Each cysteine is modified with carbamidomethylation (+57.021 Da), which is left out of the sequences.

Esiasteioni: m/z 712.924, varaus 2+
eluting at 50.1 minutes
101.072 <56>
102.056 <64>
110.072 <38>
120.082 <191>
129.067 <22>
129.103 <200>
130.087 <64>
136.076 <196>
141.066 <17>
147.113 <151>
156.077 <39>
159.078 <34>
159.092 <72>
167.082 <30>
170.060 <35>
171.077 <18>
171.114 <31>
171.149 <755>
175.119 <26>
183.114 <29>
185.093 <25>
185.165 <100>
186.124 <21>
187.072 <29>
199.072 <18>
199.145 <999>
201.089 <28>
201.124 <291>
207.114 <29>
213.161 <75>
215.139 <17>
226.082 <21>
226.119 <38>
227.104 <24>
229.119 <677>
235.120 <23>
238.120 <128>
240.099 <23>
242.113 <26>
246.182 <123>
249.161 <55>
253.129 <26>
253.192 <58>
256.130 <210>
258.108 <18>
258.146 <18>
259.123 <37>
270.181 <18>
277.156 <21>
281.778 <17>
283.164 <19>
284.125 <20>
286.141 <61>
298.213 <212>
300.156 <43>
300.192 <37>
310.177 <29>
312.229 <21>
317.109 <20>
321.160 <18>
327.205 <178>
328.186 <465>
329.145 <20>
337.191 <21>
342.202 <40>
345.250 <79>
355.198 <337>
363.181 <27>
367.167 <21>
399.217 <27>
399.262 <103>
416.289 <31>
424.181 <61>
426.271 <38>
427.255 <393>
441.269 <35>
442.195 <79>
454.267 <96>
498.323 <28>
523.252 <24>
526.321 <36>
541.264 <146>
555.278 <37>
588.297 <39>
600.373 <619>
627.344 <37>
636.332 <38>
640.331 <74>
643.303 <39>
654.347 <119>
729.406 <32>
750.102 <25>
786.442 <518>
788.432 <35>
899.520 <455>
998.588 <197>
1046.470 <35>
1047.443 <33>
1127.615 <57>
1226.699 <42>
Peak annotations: 147.113 [y1] | 246.182 [y2] | 345.250 [y3] | 416.289 [y4] | 600.373 [y6] | 729.406 [y7] | 786.442 [y8] | 899.520 [y9] | 998.588 [y10] | 1226.699 [y12] | 199.145 [b2] | 298.213 [b3] | 427.255 [b4] | 526.321 [b5] | 129.103 [y1-H2O] | 130.087 [y1-NH3] | 399.262 [y4-NH3] | 171.149 [a2] | 141.066 [int. SA-H2O] | 159.078 [int. SA] | 167.082 [int. PS-H2O] | 171.114 [int. IG] | 185.093 [int. PS] | 185.165 [int. VI-CO] | 187.072 [int. GE] | 201.124 [int. VE-CO] | 213.161 [int. VI] | 227.104 [int. EP] | 229.119 [int. VE] | 238.120 [int. PSA-H2O] | 256.130 [int. PSA] | 258.146 [int. SAV] | 270.181 [int. VIG] | 284.125 [int. GEP] | 300.156 [int. IGE] | 310.177 [int. VVE-H2O] | 328.186 [int. VVE] | 342.202 [int. EVI] | 355.198 [int. PSAV] | 441.269 [int. VEVI] | 454.267 [int. PSAVV] | 102.056 [imm(E)]
Putative peptide: VVVEVIGEPSAVVK
Probability correct: 99%
Chemical formula: C65H113N15O20
Calculated monoisotopic mass: 1423.8286 Da
Bond coverage: 11 of 13
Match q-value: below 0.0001
Neutral mass: 1423.833 Da
Order not shown by the fragments: P9-S10

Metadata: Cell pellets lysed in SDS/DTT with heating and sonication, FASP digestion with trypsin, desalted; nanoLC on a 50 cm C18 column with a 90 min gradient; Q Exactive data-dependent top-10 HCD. Recorded for this sample: material: cell pellet. Digest: trypsin. MS instrument: Q Exactive.